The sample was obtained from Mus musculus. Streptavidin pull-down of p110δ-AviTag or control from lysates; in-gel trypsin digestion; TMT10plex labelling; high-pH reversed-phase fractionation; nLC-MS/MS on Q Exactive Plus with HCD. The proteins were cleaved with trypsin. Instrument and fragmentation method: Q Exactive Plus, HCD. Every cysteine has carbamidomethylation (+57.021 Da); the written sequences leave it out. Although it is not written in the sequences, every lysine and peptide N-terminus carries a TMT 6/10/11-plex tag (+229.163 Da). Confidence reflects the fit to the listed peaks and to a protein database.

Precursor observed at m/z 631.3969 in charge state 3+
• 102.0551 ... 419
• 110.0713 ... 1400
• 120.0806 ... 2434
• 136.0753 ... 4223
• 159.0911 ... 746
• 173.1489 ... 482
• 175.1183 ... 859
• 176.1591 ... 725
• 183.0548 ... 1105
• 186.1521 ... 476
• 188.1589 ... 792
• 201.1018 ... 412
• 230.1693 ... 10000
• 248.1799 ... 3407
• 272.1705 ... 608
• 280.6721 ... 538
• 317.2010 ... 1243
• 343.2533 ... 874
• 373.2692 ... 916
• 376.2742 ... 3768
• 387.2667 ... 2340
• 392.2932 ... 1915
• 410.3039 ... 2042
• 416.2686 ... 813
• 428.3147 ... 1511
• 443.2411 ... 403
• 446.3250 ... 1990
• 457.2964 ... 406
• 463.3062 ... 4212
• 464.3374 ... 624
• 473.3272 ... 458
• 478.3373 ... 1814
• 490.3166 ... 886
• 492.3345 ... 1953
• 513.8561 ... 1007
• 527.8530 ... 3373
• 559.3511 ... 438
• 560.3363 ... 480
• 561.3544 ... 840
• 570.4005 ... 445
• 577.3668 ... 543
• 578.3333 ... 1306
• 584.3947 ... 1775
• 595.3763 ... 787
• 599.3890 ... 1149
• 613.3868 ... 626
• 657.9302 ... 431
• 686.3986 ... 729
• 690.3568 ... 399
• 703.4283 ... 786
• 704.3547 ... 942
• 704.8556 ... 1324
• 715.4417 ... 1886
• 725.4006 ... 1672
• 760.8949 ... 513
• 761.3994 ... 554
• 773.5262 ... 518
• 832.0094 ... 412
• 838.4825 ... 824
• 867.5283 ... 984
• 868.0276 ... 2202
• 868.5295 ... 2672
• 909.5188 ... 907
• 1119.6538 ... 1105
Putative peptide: SVKPLALFDSK
How sure: very high
Formula: C80[13C]12H153N16[15N]3O22
Calculated monoisotopic mass: 1891.1751 Da
Precursor error: -3.3 ppm
Explained intensity: 46%
Measured neutral mass: 1891.169 Da
Interpreted peaks:
• 102.0551 ... 419 (none)
• 110.0713 ... 1400 (none)
• 120.0806 ... 2434 (Imm-F)
• 136.0753 ... 4223 (none)
• 159.0911 ... 746 (none)
• 173.1489 ... 482 (none)
• 175.1183 ... 859 (none)
• 176.1591 ... 725 (none)
• 183.0548 ... 1105 (none)
• 186.1521 ... 476 (none)
• 188.1589 ... 792 (none)
• 201.1018 ... 412 (none)
• 230.1693 ... 10000 (whole tag)
• 248.1799 ... 3407 (none)
• 272.1705 ... 608 (none)
• 280.6721 ... 538 (none)
• 317.2010 ... 1243 (b1)
• 343.2533 ... 874 (none)
• 373.2692 ... 916 (none)
• 376.2742 ... 3768 (y1)
• 387.2667 ... 2340 (b3++)
• 392.2932 ... 1915 (none)
• 410.3039 ... 2042 (none)
• 416.2686 ... 813 (b2)
• 428.3147 ... 1511 (none)
• 443.2411 ... 403 (none)
• 446.3250 ... 1990 (none)
• 457.2964 ... 406 (none)
• 463.3062 ... 4212 (y2)
• 464.3374 ... 624 (none)
• 473.3272 ... 458 (none)
• 478.3373 ... 1814 (none)
• 490.3166 ... 886 (none)
• 492.3345 ... 1953 (b5++)
• 513.8561 ... 1007 (none)
• 527.8530 ... 3373 (b6++)
• 559.3511 ... 438 (none)
• 560.3363 ... 480 (y8++)
• 561.3544 ... 840 (none)
• 570.4005 ... 445 (none)
• 577.3668 ... 543 (none)
• 578.3333 ... 1306 (y3)
• 584.3947 ... 1775 (b7++)
• 595.3763 ... 787 (none)
• 599.3890 ... 1149 (none)
• 613.3868 ... 626 (none)
• 657.9302 ... 431 (b8++)
• 686.3986 ... 729 (none)
• 690.3568 ... 399 (none)
• 703.4283 ... 786 (none)
• 704.3547 ... 942 (none)
• 704.8556 ... 1324 (none)
• 715.4417 ... 1886 (b9++)
• 725.4006 ... 1672 (y4)
• 760.8949 ... 513 (none)
• 761.3994 ... 554 (none)
• 773.5262 ... 518 (b3)
• 832.0094 ... 412 (none)
• 838.4825 ... 824 (y5)
• 867.5283 ... 984 (none)
• 868.0276 ... 2202 (none)
• 868.5295 ... 2672 (none)
• 909.5188 ... 907 (y6)
• 1119.6538 ... 1105 (y8)